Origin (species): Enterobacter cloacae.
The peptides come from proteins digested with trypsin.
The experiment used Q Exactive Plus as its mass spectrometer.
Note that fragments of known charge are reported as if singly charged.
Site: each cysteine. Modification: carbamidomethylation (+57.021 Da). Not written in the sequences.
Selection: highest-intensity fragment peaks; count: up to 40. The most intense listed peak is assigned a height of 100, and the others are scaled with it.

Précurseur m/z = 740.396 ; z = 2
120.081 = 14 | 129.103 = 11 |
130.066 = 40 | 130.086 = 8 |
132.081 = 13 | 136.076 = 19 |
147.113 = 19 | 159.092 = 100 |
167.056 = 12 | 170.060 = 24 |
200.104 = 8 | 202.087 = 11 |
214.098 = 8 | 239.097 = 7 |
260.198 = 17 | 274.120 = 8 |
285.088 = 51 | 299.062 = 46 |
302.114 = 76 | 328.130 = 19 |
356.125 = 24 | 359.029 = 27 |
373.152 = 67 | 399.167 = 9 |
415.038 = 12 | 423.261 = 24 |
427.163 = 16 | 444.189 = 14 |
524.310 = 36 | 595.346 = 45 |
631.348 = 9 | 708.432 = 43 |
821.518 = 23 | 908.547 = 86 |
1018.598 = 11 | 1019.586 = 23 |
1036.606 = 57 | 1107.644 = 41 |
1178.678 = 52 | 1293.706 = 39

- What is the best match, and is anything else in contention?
  WDAAQSLLATYIK [0.99]

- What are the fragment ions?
  159.09: Imm-W
908.55: y8
302.11: b2
373.15: b3
1036.61: y9
1178.68: y11
595.35: y5
708.43: y6
1107.64: y10
1293.71: y12
524.31: y4
423.26: y3
1019.59: y9-NH3
821.52: y7
136.08: Imm-Y
147.11: y1
260.20: y2
444.19: b4
129.10: y1-H2O
1018.60: y9-H2O
130.09: y1-NH3
274.12: a2
200.10: internal-AQ